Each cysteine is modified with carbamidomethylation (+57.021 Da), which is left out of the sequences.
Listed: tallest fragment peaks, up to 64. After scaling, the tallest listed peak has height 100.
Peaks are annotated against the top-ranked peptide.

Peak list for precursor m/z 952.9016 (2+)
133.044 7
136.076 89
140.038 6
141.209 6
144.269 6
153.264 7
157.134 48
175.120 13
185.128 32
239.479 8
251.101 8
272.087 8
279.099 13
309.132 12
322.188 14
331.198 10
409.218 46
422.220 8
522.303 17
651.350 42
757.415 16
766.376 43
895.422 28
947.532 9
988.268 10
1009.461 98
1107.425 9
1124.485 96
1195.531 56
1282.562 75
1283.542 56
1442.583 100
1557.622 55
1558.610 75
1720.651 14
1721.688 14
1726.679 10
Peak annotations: y1 +R = 175.120, y2 +F = 322.188, y3 +S = 409.218, y4 +L = 522.303, y5 +E = 651.350, y6 +D = 766.376, y7 +E = 895.422, y8 +N = 1009.461, y9 +D = 1124.485, y10 +A = 1195.531, y11 +S = 1282.562, y12 +C = 1442.583, y13 +D = 1557.622, y14 +Y = 1720.651, b2 +AL = 185.128, a2 = 157.134, int. YD = 279.099, immonium C(cam) = 133.044, immonium Y = 136.076
Assignment: ALYDCSADNEDELSFR (prob. 0.99)
Modified residues: only the fixed ones; Molecular formula: C79H117N21O32S; Calculated mass: 1903.7894 Da; Precursor mass error: -0.4 ppm; Explained intensity: 76%; Cleavages seen: 14 of 15; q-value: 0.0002; Neutral mass: 1903.789 Da; Order not shown by the fragments: A1-L2

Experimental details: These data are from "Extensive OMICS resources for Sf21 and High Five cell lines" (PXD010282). Species listed for the study: Spodoptera frugiperda and Trichoplusia ni. The sample: strain: High Five; material: cells; extract: tryptic peptides, high pH reversed-phase prefractionated; method: MaxQuant Andromeda peak list, HCD FTMS. The sample was digested using trypsin. These are deconvoluted peaks, so an ion of higher charge, the precursor included, can appear at its 1+ m/z.